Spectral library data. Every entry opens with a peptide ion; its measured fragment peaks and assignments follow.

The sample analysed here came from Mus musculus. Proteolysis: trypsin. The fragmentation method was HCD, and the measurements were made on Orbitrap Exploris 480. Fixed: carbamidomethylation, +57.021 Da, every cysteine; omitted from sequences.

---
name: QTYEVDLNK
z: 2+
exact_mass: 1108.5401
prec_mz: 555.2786
MZ: [110.071,120.081,129.102,130.087,136.076,140.070,147.113,159.077,184.108,185.092,212.103,226.119,230.114,244.131,261.156,265.119,293.113,307.142,330.144,358.141,374.241,376.153,489.268,504.201,537.274,546.272,588.336,594.773,605.289,651.316,699.368,717.379,718.308,831.384,835.433,850.478,880.441,945.442,946.414,981.495]
i: [106,104,726,175,999,138,297,126,112,191,183,125,181,99,289,95,287,128,92,100,208,100,371,95,126,598,417,112,123,101,149,410,237,187,94,164,437,96,125,165]
label: [null,null,"y1-H2O+","y1-NH3+","imm(Y)",null,"y1+",null,null,null,"b2-H2O+",null,"b2+","y2-NH3+","y2+","TY internal","YE internal",null,null,null,"y3+","b3-NH3+","y4+",null,null,"prec-H2O++","y5+",null,null,null,"y6-H2O+","y6+","b6-H2O+","b7-H2O+",null,null,"y7+",null,"b8-NH3+","y8+"]
Conf.: 99%

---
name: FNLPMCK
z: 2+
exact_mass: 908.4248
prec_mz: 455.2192
MZ: [115.087,120.081,129.102,143.082,147.113,175.088,175.119,200.139,217.098,218.150,234.123,245.094,262.119,288.203,307.144,330.181,365.219,389.131,402.289,405.740,437.714,438.181,530.330,531.333,535.236,565.336,566.338,623.380,645.359,646.361,647.362,648.322,666.397,667.388,745.335,762.363,766.453,794.431,804.415,811.441]
i: [161,999,86,143,94,51,95,47,144,48,230,108,416,51,204,56,47,63,42,62,127,78,59,87,483,54,83,44,79,228,327,174,89,291,80,90,160,73,154,138]
label: [null,"imm(F)","y1-H2O+",null,"y1+",null,null,null,null,null,"a2+","b2-NH3+","b2+",null,"y2+",null,null,"PMC internal",null,null,null,"y3+",null,null,"y4+",null,null,null,null,null,null,"y5+",null,null,"y6-NH3+","y6+",null,null,null,null]
Conf.: 99%

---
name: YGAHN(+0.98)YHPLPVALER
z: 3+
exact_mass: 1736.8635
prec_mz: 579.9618
MZ: [110.071,129.102,136.076,147.112,169.134,175.119,183.149,185.165,195.077,211.144,221.092,229.118,301.129,342.706,408.675,422.673,471.199,488.284,503.296,513.743,527.740,544.212,571.321,587.356,684.405,686.421,707.275,731.415,769.487,787.916,797.494,816.341,824.467,844.338,845.328,873.479,894.543,931.486,946.520,1054.483]
i: [168,77,202,51,51,101,164,60,42,50,50,53,41,144,98,155,144,89,49,282,103,63,41,50,999,45,44,113,40,42,39,42,42,343,132,46,171,60,121,42]
label: ["imm(H)",null,"imm(Y)",null,null,"y1+","PL-CO internal",null,null,"PL internal","b2+",null,"YH internal","y6++",null,"b7++","b8++","y4+",null,null,"b9++","b5+",null,"y5+","y6+",null,"b6+",null,null,"y14++","y7+","a7+",null,"b7+",null,null,"y8+",null,null,"b9+"]
Conf.: 95%

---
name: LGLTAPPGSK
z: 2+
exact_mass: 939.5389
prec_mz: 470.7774
MZ: [110.071,120.081,129.102,130.087,136.076,143.118,147.113,157.134,159.092,171.113,175.119,187.144,199.181,215.139,234.123,268.165,276.167,325.188,388.220,405.230,441.166,467.262,485.272,526.196,534.207,556.309,591.794,605.270,619.761,648.337,657.357,674.349,680.336,704.341,743.267,744.267,770.441,813.487,827.464,881.326]
i: [174,115,181,65,67,812,121,93,244,344,75,72,85,90,126,70,140,69,108,81,91,100,999,66,98,384,130,88,184,79,600,186,91,65,65,156,112,90,416,109]
label: [null,null,"y1-H2O+","y1-NH3+",null,"a2+","y1+",null,null,"b2+",null,"LT-CO internal",null,"LT internal",null,null,null,null,"y4+","y9-H2O++",null,"y5-H2O+","y5+",null,null,"y6+",null,null,null,null,"y7+",null,null,null,null,null,"y8+",null,"y9+",null]
Conf.: 99%